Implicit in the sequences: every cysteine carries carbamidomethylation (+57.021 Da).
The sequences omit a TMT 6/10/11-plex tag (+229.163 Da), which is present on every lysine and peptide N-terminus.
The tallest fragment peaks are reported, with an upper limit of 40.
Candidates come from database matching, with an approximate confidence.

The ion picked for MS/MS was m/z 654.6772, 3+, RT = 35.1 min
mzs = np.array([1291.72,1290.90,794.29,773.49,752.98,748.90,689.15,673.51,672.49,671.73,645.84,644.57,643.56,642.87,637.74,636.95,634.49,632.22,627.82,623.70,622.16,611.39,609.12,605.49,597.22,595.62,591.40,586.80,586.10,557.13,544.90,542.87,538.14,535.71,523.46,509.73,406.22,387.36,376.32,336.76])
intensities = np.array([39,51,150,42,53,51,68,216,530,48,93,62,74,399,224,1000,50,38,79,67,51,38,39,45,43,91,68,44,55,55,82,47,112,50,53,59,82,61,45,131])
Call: QNETADEATTPQAK
Match probability: 0.90
Chemical formula: C76[13C]8H138N20[15N]2O31
Calculated monoisotopic mass: 1961.0107 Da
Mass error: -0.5 ppm
Share of listed intensity explained: 55%
Cleavages seen: 4 of 13
Order taken from the database: Q1-D6, E7-A8, P11-A13
Fragment matches:
y1: 376.32
y4: 672.49
y4(2+): 336.76
y8(2+): 538.14
b8(2+): 544.90
b10(2+): 645.84
b8-18(2+): 535.71
b10-18(2+): 636.95
y9(2+) or b9(2+): 595.62
b13(2+) or y13-18(2+): 794.29
y4+i: 673.51

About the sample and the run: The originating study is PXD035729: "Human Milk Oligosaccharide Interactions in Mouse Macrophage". The sample is from Mus musculus. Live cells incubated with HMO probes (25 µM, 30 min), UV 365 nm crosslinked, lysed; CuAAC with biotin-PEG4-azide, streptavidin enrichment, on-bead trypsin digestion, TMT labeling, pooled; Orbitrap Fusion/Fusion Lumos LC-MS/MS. Experimental condition: strain: RAW 264.7; material: macrophage cells; extract: streptavidin enrichment of probe-crosslinked proteins. Digestion was done with trypsin. Fragmentation: CID. Low-resolution MS/MS; allow 0.5 m/z on fragment masses.